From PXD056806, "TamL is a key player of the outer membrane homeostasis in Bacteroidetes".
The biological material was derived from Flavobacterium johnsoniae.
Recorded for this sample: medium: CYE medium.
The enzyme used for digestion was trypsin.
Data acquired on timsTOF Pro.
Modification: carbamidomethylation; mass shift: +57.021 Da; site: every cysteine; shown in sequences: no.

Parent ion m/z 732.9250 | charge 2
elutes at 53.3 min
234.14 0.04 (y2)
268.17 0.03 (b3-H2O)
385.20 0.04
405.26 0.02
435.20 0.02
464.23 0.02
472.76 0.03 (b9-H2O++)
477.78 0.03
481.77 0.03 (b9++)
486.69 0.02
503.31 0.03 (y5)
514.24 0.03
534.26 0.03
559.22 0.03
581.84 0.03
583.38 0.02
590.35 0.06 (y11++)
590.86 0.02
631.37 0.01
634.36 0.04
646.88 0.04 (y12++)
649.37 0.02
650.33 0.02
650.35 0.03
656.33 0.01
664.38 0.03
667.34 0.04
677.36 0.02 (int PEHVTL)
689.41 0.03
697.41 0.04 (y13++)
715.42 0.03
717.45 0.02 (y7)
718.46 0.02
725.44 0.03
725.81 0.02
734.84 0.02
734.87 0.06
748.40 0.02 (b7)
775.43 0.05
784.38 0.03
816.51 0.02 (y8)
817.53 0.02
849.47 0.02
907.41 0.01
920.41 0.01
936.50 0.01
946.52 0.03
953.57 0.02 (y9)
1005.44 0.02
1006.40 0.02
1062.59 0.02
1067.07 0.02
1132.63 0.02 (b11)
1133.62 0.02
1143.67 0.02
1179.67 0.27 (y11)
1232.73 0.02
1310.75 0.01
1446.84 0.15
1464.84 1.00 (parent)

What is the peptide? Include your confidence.
- ATLPEHVTLVAVSK (confident)